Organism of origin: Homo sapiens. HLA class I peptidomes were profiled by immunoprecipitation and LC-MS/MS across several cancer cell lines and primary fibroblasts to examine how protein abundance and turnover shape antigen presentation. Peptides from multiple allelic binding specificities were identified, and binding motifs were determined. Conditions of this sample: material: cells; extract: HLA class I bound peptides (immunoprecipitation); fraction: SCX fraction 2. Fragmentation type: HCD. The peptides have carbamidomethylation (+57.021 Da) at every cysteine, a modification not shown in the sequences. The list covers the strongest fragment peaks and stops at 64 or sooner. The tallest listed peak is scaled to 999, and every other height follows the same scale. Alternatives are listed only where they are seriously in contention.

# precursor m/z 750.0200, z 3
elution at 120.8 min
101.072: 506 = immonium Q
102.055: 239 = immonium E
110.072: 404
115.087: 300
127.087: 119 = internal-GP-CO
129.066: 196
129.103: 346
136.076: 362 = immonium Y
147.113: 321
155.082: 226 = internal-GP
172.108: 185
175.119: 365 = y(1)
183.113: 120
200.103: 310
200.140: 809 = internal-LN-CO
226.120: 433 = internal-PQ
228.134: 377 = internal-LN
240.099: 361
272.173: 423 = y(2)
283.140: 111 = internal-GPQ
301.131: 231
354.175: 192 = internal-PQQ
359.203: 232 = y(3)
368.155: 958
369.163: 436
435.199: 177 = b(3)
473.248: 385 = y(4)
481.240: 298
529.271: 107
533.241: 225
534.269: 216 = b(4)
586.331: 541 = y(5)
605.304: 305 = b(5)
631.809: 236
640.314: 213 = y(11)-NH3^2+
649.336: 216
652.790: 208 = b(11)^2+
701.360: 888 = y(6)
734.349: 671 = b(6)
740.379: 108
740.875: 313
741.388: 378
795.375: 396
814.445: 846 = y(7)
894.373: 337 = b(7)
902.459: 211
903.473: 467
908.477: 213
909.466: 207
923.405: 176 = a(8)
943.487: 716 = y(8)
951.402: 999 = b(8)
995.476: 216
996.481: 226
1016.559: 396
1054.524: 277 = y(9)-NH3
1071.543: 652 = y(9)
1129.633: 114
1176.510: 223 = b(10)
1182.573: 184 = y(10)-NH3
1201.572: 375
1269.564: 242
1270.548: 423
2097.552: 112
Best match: YRDVAECGPQQELDLNSPR with an M+1 precursor
Confidence: 90%
Modifications: only the fixed ones; Monoisotopic mass: 2246.0386 Da; Explained intensity: 56%; Backbone bonds with an ion: 15 of 18; Source protein: Mini-chromosome maintenance complex-binding protein (MCMBP, Q9BTE3); Residues: 102-120; Organism: Homo sapiens